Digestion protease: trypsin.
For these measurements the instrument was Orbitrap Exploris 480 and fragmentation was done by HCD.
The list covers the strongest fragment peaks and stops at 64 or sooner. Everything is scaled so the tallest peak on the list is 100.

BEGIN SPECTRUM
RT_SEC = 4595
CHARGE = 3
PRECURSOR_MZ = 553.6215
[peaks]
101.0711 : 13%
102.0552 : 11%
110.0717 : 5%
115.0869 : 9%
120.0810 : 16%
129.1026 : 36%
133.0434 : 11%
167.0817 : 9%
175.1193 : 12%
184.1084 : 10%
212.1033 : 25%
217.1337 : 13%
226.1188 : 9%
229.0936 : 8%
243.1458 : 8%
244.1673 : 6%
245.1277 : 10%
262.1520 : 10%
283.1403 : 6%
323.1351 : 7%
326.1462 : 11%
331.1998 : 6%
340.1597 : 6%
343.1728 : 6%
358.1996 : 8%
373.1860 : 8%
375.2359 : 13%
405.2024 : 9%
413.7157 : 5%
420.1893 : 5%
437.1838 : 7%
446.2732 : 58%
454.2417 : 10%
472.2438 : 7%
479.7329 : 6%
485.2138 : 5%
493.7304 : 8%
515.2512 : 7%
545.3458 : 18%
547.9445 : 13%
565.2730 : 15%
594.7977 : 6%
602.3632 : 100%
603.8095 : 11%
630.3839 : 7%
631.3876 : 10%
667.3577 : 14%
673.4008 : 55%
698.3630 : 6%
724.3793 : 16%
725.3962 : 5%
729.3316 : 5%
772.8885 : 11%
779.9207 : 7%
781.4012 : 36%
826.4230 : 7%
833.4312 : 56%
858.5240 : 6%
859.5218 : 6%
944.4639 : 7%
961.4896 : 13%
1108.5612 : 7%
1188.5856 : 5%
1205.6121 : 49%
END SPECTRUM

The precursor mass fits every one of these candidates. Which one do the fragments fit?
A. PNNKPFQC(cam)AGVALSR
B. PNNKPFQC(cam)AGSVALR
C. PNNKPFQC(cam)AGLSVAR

It is A, PNNKPFQC(cam)AGVALSR. b and y ions with a match: 21 for A, 18 for B and 18 for C.

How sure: high
Annotated peaks: {"y_6": 602.3632, "y_4": 446.2732, "y_8": 833.4312, "y_7": 673.4008, "y_11": 1205.6121, "y_14^2": 781.4012, "b_2": 212.1033, "y_5": 545.3458, "imm. F": 120.0810, "y_13^2": 724.3793, "y_12^2": 667.3577, "y_3": 375.2359, "imm. Q": 101.0711, "precursor-NH3^3": 547.9445, "y_9": 961.4896, "y_1": 175.1193, "y_14-NH3^2": 772.8885, "imm. C(cam)": 133.0434, "b_3": 326.1462, "y_2": 262.1520, "y_2-NH3": 245.1277, "a_2": 184.1084, "b_4": 454.2417, "b_7-NH3^2": 405.2024, "internal NN": 229.0936, "b_8^2": 493.7304, "internal NK": 243.1458, "internal PFQ": 373.1860, "y_9-H2O^2": 472.2438, "y_9-NH3": 944.4639, "y_10": 1108.5612, "b_7": 826.4230, "b_6": 698.3630, "y_11-NH3^2": 594.7977, "b_8-NH3^2": 485.2138, "y_11-NH3": 1188.5856, "b_7^2": 413.7157}